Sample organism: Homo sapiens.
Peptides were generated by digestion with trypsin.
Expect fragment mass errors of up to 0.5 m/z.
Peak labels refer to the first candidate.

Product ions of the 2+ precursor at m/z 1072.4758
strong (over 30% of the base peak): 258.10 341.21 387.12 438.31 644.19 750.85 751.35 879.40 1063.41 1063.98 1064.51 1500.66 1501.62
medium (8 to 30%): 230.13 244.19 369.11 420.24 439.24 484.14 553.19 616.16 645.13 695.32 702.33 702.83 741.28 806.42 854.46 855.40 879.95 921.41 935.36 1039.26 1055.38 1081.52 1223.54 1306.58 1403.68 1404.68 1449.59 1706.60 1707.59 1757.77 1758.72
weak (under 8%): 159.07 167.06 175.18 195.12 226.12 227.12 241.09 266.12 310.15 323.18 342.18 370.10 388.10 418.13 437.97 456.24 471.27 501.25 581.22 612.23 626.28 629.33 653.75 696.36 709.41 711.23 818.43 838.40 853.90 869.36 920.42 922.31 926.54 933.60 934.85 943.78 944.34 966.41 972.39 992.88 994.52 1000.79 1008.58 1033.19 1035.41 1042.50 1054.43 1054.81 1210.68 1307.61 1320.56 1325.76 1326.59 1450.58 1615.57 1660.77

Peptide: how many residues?
The peptide has 18 residues.

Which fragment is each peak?
244.19: y2 +PK, 341.21: y3 +P, 438.31: y4 +P, 695.32: y6 +PC(cam), 921.41: y8 +PE, 1081.52: y9 +C(cam), 1306.58: y11 +PK, 653.75: y11^2, 1403.68: y12 +P, 702.33: y12^2, 1500.66: y13 +P, 750.85: y13^2, 1660.77: y14 +C(cam), 1757.77: y15 +P, 879.40: y15^2, 258.10: b2 +C(cam)P, 387.12: b3 +E, 484.14: b4 +P, 644.19: b5 +C(cam), 741.28: b6 +P, 838.40: b7 +P, 935.36: b8 +P, 1223.54: b10 +KC(cam), 1320.56: b11 +P, 1449.59: b12 +E, 1706.60: b14 +PC(cam), 226.12: y2-18, 227.12: y2-17, 323.18: y3-18, 420.24: y4-18, 581.22: y5-17, 806.42: y7-18, 369.11: b3-18, 626.28: b5-18, 230.13: a2, 456.24: a4, 616.16: a5, 1035.41: a9, 388.10: b3 iso1, 439.24: y4 iso1, 645.13: b5 iso1, 696.36: y6 iso1, 922.31: y8 iso1, 1307.61: y11 iso1, 1404.68: y12 iso1, 1450.58: b12 iso1, 1501.62: y13 iso1, 1707.59: b14 iso1, 1758.72: y15 iso1

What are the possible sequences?
C(cam)PEPC(cam)PPPKC(cam)PEPC(cam)PPPK (confident)

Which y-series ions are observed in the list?
y2, y3, y4, y6, y8, y9, y11, y12, y13, y14 and y15.

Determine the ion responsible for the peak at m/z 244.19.
The peak at m/z 244.19 is assigned to y2, which represents the last 2 residues (PK), charge 1+.